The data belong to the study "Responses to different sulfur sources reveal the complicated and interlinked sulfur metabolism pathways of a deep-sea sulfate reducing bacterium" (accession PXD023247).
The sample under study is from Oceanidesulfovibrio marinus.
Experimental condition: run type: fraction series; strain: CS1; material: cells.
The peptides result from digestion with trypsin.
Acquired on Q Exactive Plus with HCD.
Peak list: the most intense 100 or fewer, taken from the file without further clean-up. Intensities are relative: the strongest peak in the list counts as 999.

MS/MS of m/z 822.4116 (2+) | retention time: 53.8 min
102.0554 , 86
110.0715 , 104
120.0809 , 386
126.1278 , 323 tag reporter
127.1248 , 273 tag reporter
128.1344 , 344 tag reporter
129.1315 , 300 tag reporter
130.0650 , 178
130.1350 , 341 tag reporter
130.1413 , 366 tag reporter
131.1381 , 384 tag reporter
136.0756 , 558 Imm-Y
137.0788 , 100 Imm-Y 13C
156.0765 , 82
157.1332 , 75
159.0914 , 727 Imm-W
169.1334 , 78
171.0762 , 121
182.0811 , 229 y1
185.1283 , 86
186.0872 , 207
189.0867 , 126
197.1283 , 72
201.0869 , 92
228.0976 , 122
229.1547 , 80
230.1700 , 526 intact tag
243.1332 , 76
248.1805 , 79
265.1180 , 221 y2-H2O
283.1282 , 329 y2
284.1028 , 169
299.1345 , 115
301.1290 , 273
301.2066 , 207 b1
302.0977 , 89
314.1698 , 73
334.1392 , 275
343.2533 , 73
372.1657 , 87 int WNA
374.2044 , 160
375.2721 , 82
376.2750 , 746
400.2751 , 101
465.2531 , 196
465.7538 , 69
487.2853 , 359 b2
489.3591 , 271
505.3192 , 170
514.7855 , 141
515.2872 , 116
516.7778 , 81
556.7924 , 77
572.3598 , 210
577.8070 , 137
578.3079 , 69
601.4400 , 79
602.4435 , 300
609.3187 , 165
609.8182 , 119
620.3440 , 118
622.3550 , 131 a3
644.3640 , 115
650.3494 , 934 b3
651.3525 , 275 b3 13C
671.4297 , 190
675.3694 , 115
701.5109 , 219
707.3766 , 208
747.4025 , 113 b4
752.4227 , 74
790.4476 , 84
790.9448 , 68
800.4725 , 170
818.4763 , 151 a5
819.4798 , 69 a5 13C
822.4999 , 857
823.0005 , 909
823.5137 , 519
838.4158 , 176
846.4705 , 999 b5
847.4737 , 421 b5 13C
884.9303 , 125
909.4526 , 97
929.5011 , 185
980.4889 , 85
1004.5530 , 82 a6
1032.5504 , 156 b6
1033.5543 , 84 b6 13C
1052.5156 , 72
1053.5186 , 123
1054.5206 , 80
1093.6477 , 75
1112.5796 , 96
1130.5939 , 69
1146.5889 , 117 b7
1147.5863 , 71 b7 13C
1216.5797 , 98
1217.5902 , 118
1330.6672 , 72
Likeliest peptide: (+229.16)-AWYPVWNAGSTY [confident, 99%]
Formula: C77[13C]4H107N16[15N]O20; Calculated monoisotopic mass: 1642.7983 Da; Mass error: +6.3 ppm; Bond coverage: 9 of 11; Protein match: Adenylyl-sulfate reductase subunit alpha (DQK91_00230, A0A6P1ZPA3); Species: Oceanidesulfovibrio marinus; Precursor neutral mass: 1642.809 Da; Termini: one end was not made by the enzyme; Order taken from the database: A8-S10